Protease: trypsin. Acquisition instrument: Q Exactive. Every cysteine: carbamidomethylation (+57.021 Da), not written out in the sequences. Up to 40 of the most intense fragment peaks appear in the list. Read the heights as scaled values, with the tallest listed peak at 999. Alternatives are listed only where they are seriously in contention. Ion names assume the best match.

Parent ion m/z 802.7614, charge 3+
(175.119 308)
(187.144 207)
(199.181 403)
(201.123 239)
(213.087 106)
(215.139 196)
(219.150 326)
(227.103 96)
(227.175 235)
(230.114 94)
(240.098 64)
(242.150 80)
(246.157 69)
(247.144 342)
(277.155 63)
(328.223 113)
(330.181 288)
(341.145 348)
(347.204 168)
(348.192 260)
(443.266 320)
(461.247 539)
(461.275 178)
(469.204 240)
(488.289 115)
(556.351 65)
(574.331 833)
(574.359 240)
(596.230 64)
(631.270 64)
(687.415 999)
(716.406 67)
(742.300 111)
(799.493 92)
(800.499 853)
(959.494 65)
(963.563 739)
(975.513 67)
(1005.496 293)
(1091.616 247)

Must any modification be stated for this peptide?
None.

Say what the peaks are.
m/z 175.119: y1
m/z 246.157: y2
m/z 347.204: y3
m/z 461.247: y4
m/z 574.331: y5
m/z 687.415: y6
m/z 800.499: y7
m/z 963.563: y8
m/z 1091.616: y9
m/z 247.144: b2
m/z 348.192: b3
m/z 461.275: b4
m/z 574.359: b5
m/z 975.513: b9
m/z 330.181: b3-H2O
m/z 443.266: b4-H2O
m/z 556.351: b5-H2O
m/z 219.150: a2
m/z 187.144: internal-TL-CO
m/z 199.181: internal-LL-CO
m/z 201.123: internal-VT
m/z 213.087: internal-PD
m/z 215.139: internal-TL
m/z 227.175: internal-LL
m/z 242.150: internal-LQ
m/z 277.155: internal-YL
m/z 328.223: internal-TLL
m/z 341.145: internal-PDQ
m/z 469.204: internal-PDQQ

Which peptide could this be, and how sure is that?
FVTLLQGDTPDQQYLILNTAR - 0.99

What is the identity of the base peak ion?
The ion observed at m/z 687.415 is y6. It represents the last 6 residues (ILNTAR), charge 1+.

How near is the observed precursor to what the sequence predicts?
Calculation gives m/z 802.7603, hence an error of +1.4 ppm.

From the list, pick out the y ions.
y1, y2, y3, y4, y5, y6, y7, y8 and y9.

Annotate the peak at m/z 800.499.
m/z 800.499 is assigned as y7, that is, the last 7 residues (LILNTAR), charge 1+.